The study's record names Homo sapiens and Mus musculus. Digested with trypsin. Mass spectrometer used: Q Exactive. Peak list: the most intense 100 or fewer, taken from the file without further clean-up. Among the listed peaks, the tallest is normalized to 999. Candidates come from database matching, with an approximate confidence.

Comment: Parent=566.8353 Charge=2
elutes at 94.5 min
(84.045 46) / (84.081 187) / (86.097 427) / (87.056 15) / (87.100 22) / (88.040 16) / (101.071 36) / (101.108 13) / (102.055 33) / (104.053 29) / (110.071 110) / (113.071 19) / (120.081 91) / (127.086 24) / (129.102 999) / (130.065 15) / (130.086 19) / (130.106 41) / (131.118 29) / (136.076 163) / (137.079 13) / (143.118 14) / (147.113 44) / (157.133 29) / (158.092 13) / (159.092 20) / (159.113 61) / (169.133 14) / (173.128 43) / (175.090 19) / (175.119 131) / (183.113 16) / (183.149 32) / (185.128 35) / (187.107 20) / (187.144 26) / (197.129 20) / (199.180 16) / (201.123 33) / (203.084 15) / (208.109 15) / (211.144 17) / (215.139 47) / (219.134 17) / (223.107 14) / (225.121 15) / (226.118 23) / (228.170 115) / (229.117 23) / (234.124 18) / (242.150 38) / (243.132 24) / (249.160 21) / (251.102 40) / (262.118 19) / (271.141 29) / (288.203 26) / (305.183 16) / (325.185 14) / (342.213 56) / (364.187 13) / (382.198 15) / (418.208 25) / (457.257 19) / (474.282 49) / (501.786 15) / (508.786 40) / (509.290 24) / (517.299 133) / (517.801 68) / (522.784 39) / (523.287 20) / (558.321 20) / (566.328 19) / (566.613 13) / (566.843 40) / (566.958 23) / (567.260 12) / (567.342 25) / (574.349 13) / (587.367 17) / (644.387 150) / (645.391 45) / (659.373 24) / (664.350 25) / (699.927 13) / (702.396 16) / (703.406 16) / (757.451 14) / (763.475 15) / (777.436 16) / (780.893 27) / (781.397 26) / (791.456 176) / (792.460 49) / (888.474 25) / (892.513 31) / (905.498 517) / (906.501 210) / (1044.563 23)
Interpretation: VKNFGIWLR
Probability: 99%
Bond coverage: 8 of 8
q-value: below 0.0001
Measured neutral mass: 1131.656 Da
Annotated peaks:
* 84.08 = imm. K-NH3
* 86.10 = imm. L/I
* 87.06 = imm. N
* 87.10 = imm. L/I+i
* 101.11 = imm. K
* 120.08 = imm. F
* 158.09 = y1-NH3
* 159.09 = imm. W
* 175.12 = y1
* 211.14 = b2-NH3
* 228.17 = b2
* 234.12 = internal-NF-CO
* 262.12 = internal-NF
* 288.20 = y2
* 325.19 = b3-NH3
* 342.21 = b3
* 457.26 = y3-NH3
* 474.28 = y3
* 508.79 = y8-NH3^2
* 509.29 = y8-NH3^2+i
* 517.30 = y8^2
* 517.80 = y8^2+i
* 558.32 = precursor-NH3^2
* 587.37 = y4
* 644.39 = y5
* 645.39 = y5+i
* 791.46 = y6
* 792.46 = y6+i
* 888.47 = y7-NH3
* 905.50 = y7
* 906.50 = y7+i